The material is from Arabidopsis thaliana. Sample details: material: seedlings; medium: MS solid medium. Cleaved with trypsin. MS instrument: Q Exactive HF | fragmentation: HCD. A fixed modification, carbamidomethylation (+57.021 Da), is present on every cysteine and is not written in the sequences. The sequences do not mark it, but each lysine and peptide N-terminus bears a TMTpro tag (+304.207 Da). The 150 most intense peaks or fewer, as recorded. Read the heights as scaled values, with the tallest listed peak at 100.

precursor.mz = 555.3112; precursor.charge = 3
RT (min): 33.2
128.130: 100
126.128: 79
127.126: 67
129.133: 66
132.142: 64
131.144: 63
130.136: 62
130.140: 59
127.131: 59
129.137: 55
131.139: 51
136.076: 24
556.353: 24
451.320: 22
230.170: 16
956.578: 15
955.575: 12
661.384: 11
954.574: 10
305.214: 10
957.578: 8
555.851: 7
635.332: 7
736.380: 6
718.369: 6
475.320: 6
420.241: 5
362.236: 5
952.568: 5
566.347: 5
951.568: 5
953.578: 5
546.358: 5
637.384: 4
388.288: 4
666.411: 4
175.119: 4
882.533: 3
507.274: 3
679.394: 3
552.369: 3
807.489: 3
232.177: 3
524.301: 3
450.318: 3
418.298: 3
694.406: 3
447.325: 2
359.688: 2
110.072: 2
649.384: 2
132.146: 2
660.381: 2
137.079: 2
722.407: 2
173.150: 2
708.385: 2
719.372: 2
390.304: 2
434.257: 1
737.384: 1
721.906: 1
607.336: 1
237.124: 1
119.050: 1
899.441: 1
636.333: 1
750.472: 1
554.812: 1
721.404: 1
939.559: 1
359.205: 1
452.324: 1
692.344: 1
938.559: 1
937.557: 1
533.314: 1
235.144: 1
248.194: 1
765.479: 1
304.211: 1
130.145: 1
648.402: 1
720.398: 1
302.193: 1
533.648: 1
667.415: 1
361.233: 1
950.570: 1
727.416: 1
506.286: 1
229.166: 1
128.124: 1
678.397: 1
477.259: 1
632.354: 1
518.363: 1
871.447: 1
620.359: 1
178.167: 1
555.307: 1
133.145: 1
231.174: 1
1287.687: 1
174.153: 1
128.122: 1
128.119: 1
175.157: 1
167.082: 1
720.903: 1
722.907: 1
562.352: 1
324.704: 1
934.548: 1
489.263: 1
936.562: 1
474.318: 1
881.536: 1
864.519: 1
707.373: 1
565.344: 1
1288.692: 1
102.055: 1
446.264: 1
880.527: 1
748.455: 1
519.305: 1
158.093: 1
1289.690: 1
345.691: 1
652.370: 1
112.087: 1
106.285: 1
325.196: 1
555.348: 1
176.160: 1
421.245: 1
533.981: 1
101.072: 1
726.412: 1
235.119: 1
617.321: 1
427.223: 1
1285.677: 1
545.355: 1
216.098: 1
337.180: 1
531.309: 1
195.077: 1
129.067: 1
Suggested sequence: DSQTYVNTK, probability 99%
Formula: C60[13C]14H120N14[15N]4O24
Calculated mass: 1662.9074 Da
Precursor error: +2.6 ppm
Matched intensity: 77%
Bond coverage: 8 of 8
Order not shown by the fragments: none
Peak identities: 101.072 -> imm(Q); 126.128 -> tag reporter; 127.126 -> tag reporter; 127.131 -> tag reporter; 128.122 -> tag reporter; 128.124 -> tag reporter; 128.130 -> tag reporter; 129.133 -> tag reporter; 129.137 -> tag reporter; 130.136 -> tag reporter; 130.140 -> tag reporter; 130.145 -> tag reporter; 131.139 -> tag reporter; 131.144 -> tag reporter; 132.142 -> tag reporter; 132.146 -> tag reporter; 133.145 -> tag reporter; 136.076 -> imm(Y); 137.079 -> imm(Y) isotope; 305.214 -> whole tag; 324.704 -> y3-H2O++; 325.196 -> y3-NH3++; 420.241 -> b1; 421.245 -> b1 isotope; 451.320 -> y1; 452.324 -> y1 isotope; 489.263 -> b2-H2O; 507.274 -> b2; 552.369 -> y2; 555.307 -> p+++; 607.336 -> a3; 617.321 -> b3-H2O; 635.332 -> b3; 636.333 -> b3 isotope; 648.402 -> y3-H2O; 649.384 -> y3-NH3; 666.411 -> y3; 667.415 -> y3 isotope; 708.385 -> a4; 718.369 -> b4-H2O; 719.372 -> b4-H2O isotope; 736.380 -> b4; 737.384 -> b4 isotope; 748.455 -> y4-NH3; 765.479 -> y4; 871.447 -> a5; 899.441 -> b5